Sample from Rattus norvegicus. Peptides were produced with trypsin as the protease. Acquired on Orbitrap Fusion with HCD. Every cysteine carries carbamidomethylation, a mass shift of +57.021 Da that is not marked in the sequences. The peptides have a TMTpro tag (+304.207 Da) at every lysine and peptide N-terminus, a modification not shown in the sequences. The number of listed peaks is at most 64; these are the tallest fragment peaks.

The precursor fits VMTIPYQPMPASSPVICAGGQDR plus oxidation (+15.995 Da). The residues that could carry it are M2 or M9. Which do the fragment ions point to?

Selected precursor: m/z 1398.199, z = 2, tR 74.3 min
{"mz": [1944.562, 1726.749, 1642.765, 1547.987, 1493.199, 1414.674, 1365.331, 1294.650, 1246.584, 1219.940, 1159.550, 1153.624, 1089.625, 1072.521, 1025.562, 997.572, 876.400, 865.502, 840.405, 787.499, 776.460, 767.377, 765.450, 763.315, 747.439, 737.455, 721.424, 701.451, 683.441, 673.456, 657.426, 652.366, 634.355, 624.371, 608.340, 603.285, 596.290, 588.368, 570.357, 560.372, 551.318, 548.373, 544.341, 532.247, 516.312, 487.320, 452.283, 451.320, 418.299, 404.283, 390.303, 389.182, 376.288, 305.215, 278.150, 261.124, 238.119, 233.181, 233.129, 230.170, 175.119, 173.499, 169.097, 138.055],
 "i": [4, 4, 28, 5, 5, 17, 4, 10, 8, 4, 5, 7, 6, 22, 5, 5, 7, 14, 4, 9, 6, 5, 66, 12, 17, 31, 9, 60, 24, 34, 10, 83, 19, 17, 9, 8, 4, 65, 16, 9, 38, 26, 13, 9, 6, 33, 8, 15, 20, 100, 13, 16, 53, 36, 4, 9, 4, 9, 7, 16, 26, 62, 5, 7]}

The position is M2, as in VM[Oxidation]TIPYQPMPASSPVICAGGQDR. Localization to M2 is in line with b2+ at 551.318, b3+ at 652.366 and b4+ at 765.450; localization to M9 is not.

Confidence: 99%
Fragment ions: [(175.119, "y1+"), (532.247, "y5+"), (603.285, "y6+"), (763.315, "y7+"), (876.400, "y8+"), (1072.521, "y10+"), (1159.550, "y11+"), (1246.584, "y12+"), (1414.674, "y14+"), (1642.765, "y16+"), (404.283, "b1+"), (551.318, "b2+"), (652.366, "b3+"), (765.450, "b4+"), (1025.562, "b6+"), (1153.624, "b7+"), (487.320, "b2-CH4SO+"), (588.368, "b3-CH4SO+"), (634.355, "b3-H2O+"), (701.451, "b4-CH4SO+"), (747.439, "b4-H2O+"), (1089.625, "b7-CH4SO+"), (376.288, "a1+"), (624.371, "a3+"), (737.455, "a4+"), (997.572, "a6+"), (169.097, "PA internal"), (233.129, "PY-CO internal"), (261.124, "PY internal"), (389.182, "PYQ internal"), (305.215, "tag ion")]